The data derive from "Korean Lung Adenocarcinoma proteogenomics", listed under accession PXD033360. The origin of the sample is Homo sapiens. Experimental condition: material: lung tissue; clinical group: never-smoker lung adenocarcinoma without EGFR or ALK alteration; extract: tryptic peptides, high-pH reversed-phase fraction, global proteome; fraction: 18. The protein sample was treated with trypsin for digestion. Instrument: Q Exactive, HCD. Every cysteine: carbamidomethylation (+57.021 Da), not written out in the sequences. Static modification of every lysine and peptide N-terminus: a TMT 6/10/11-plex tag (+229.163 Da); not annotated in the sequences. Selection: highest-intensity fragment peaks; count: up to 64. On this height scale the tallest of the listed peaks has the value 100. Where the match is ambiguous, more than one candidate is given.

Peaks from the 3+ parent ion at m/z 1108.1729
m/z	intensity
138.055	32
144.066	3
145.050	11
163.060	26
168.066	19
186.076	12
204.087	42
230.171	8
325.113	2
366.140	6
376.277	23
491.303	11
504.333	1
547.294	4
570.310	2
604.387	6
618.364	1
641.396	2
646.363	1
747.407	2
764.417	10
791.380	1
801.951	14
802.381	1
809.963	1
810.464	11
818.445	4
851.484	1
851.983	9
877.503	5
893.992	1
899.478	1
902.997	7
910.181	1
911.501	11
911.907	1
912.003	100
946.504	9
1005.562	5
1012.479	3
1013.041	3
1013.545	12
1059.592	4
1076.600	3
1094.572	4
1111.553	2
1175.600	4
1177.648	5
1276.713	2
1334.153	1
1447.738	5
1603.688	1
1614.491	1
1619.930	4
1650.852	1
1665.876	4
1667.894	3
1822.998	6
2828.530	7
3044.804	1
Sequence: N[+1702.5813]VTAQICIDK
How sure: high
Modified residues: an N-glycan of composition HexNAc2Hex8 on N1 | Molecular formula: C128[13C]8H230N18[15N]2O71S | Calculated monoisotopic mass: 3321.4932 Da | Explained intensity: 69% | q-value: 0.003 | Protein: Collagen alpha-1(VI) chain (COL6A1, P12109) | Position in protein: 804-813 | Species: Homo sapiens | Precursor neutral mass: 3321.497 Da
Peak identities: 138.055 oxonium HexNAc fragment; 144.066 oxonium HexNAc fragment; 168.066 oxonium HexNAc-2H2O; 186.076 oxonium HexNAc-H2O; 204.087 oxonium HexNAc; 230.171 intact tag; 366.140 oxonium HexHexNAc; 376.277 y1; 491.303 y2; 604.387 y3; 764.417 y4; 810.464 Y0²⁺; 877.503 y5; 912.003 Y1²⁺; 1005.562 y6; 1013.545 Y2²⁺; 1076.600 y7; 1094.572 Y3²⁺; 1175.600 Y4²⁺; 1177.648 y8; 1276.713 y9; 1619.930 Y0; 1822.998 Y1